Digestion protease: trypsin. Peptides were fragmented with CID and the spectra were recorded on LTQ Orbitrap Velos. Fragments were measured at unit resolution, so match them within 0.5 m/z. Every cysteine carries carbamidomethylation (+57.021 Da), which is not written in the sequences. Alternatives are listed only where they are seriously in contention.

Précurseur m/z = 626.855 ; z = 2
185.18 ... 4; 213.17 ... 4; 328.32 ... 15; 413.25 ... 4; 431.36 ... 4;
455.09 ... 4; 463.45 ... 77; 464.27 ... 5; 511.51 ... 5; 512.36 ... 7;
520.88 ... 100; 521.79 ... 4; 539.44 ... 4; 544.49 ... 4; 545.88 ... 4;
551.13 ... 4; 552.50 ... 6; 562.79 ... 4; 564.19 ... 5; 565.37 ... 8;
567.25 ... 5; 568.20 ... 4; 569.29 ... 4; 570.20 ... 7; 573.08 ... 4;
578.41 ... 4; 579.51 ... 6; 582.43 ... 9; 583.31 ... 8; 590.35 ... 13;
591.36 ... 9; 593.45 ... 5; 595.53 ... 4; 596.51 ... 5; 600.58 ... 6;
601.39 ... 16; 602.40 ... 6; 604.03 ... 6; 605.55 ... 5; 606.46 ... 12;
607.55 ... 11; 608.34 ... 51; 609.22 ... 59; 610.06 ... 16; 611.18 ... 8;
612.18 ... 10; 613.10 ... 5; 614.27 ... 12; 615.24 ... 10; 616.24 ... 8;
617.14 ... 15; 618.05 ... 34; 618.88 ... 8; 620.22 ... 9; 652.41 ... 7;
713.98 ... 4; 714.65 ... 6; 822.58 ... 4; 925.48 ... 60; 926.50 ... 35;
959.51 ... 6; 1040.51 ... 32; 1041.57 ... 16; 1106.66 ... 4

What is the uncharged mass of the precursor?
First m/z − 1.00728, then × 2: 1251.695 Da.

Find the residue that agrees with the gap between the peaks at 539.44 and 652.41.
A gap of 112.97 fits leucine or isoleucine (L/I), residue mass 113.08.

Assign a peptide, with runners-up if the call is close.
1) LVDPNIGLHFK | 99%

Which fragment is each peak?
431.36 = y3; 544.49 = y4; 601.39 = y5; 925.48 = y8; 463.45 = y8 2+; 1040.51 = y9; 520.88 = y9 2+; 213.17 = b2; 328.32 = b3; 539.44 = b5; 652.41 = b6; 822.58 = b8; 959.51 = b9; 1106.66 = b10; 413.25 = y3-H2O; 185.18 = a2; 618.05 = p-H2O 2+; 602.40 = y5 iso1; 926.50 = y8 iso1; 1041.57 = y9 iso1

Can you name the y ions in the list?
y3, y4, y5, y8 and y9.

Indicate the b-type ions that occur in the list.
b2, b3, b5, b6, b8, b9 and b10.

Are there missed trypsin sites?
None.